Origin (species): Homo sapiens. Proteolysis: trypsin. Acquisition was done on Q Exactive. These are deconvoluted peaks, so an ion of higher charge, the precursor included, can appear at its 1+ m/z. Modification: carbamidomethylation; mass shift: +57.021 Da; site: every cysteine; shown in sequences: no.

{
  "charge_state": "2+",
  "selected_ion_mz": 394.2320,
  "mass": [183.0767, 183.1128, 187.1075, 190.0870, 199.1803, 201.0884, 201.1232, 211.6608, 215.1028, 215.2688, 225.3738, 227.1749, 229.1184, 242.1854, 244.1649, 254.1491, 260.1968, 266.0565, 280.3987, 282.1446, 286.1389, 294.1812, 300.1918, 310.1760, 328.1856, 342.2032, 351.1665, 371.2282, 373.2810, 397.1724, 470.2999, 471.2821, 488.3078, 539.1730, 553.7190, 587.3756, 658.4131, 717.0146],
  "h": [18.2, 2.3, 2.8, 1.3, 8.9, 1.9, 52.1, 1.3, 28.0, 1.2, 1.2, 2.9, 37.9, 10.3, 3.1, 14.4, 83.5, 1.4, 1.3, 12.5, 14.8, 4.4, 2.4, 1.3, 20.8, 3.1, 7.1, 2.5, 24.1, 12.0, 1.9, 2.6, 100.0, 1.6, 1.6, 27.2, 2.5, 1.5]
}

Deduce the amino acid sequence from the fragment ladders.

Neutral precursor mass: 786.449 Da, from m/z 394.2320 at charge 2+.

y series, read from the C-terminus, beginning at water plus a proton (19.018):
y2 260.1968: +241.1790 = a gap consistent with K + L/I
y3 373.2810: +113.0842 = L/I
y4 488.3078: +115.0268 = D
y5 587.3756: +99.0678 = V
y6 658.4131: +71.0375 = A
Subtract the last y ion from the whole peptide (MH+): 129.04 = E

Putting the steps together: EAVDL<gap 241.1790>. This is not a full sequence. L is written for L/I.

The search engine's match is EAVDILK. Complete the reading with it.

241.1790 = LK (calculated 241.179)
Its calculated mass is 786.449 Da, and the precursor gives 786.449.

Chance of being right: 99%
Peak assignments: 260.1968 [y2], 373.2810 [y3], 488.3078 [y4], 587.3756 [y5], 658.4131 [y6], 201.0884 [b2], 242.1854 [y2-H2O], 470.2999 [y4-H2O], 471.2821 [y4-NH3], 183.0767 [b2-H2O], 282.1446 [b3-H2O], 397.1724 [b4-H2O], 187.1075 [int VD-CO], 199.1803 [int IL-CO], 201.1232 [int DI-CO], 215.1028 [int VD], 227.1749 [int IL], 229.1184 [int DI], 286.1389 [int AVD], 328.1856 [int VDI], 342.2032 [int DIL]